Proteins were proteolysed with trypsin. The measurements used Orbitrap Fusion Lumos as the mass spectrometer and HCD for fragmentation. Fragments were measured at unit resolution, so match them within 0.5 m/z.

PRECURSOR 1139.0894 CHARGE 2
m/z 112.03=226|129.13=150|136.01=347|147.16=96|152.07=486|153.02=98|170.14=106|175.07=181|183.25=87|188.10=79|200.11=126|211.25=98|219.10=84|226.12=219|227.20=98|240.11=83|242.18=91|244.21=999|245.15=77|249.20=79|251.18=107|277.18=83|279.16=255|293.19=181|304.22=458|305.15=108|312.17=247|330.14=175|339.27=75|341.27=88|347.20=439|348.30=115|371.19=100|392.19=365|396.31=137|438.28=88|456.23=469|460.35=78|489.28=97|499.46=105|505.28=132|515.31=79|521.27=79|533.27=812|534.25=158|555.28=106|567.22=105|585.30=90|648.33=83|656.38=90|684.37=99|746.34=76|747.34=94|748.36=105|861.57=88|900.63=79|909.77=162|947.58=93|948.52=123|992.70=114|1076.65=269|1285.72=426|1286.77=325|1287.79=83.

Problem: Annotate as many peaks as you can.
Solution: 175.07: y1 | 219.10: b2 | 304.22: y2 | 330.14: b3-NH3 | 347.20: b3 | 460.35: b4 | 515.31: y5-H2O | 533.27: y5 | 534.25: y5 iso1 | 648.33: y6 | 747.34: y7 | 900.63: y17-H2O(2+) | 909.77: y17(2+) | 947.58: y9 | 992.70: b9 | 1285.72: y12 | 1286.77: y12 iso1

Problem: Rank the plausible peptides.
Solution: FAQLPLANHPQITVVDGGDER
Confidence: near certain, 99%